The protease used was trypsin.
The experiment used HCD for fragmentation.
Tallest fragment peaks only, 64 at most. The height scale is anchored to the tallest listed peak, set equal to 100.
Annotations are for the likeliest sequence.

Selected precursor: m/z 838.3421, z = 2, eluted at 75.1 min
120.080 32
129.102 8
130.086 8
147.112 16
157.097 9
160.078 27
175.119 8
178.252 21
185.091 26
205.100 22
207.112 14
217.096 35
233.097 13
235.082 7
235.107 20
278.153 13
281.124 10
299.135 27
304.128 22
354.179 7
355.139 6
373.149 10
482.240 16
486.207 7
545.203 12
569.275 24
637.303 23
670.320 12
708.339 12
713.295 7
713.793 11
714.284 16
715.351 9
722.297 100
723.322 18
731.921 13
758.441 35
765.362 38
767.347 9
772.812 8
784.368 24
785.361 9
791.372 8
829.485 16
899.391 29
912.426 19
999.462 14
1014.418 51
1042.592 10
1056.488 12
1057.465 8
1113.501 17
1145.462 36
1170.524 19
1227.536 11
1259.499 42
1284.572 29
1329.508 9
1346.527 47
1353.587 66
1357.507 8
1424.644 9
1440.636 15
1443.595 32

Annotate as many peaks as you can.
y1 147.11, y2 278.15, y4 482.24, y5 569.28, y6 670.32, y7 784.37, y8 899.39, y9 1014.42, y10 1145.46, y11 1259.50, y12 1346.53, y13 1443.60, y13++ 722.30, y14++ 772.81, b2 233.10, y1-H2O 129.10, y1-NH3 130.09, y7-NH3 767.35, y12-NH3 1329.51, y13-H2O++ 713.30, y13-NH3++ 713.79, a2 205.10, internal PS-CO 157.10, internal PS 185.09, internal PSN-H2O 281.12, internal PSN 299.14, internal PSNMD 545.20, immonium F 120.08

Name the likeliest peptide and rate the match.
MTPSNMDDNTSGFMK - very high

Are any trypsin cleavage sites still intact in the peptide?
No missed cleavages.

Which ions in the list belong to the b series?
b2.

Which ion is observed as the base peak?
For m/z 722.297, the assignment is y13++: the last 13 residues (PSNMDDNTSGFMK), charge 2+.